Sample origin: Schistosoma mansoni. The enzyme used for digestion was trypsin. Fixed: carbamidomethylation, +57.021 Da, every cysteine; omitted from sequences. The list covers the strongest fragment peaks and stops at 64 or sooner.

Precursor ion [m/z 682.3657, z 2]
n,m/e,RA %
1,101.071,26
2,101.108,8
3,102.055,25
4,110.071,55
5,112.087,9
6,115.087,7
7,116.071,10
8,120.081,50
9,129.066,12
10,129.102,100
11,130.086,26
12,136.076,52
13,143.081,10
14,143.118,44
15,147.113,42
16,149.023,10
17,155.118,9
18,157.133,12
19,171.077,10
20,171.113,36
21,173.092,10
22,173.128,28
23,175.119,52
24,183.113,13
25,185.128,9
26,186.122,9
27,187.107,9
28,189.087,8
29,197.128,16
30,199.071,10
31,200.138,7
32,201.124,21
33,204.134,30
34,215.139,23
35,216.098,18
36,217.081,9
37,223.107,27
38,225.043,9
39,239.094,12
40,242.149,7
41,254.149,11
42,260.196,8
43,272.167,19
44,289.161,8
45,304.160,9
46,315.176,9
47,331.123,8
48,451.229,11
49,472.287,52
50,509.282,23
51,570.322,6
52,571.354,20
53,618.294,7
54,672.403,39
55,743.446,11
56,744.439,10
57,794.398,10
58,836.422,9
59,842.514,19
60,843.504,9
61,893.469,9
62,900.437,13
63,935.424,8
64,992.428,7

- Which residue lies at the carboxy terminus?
  Lysine, i.e. K.

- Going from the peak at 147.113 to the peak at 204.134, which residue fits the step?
  Subtraction gives 57.021, which matches the residue mass of glycine (G) (57.021).

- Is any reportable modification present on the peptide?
  No modifications to list.

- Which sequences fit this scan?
  1. KAAEAVSQDFIGK | 99%

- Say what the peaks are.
  129.102 → y_1-H2O+
120.081 → Imm-F
147.113 → y_1+
204.134 → y_2+
130.086 → y_1-NH3+
101.071 → Imm-Q
102.055 → Imm-E
183.113 → b_2-NH3+
900.437 → b_9+
254.149 → b_3-NH3+
794.398 → y_7+
893.469 → y_8+
186.122 → y_2-H2O+
187.107 → y_2-NH3+
101.108 → a_1+
200.138 → b_2+
570.322 → b_6+

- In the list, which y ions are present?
  y1, y2, y7 and y8.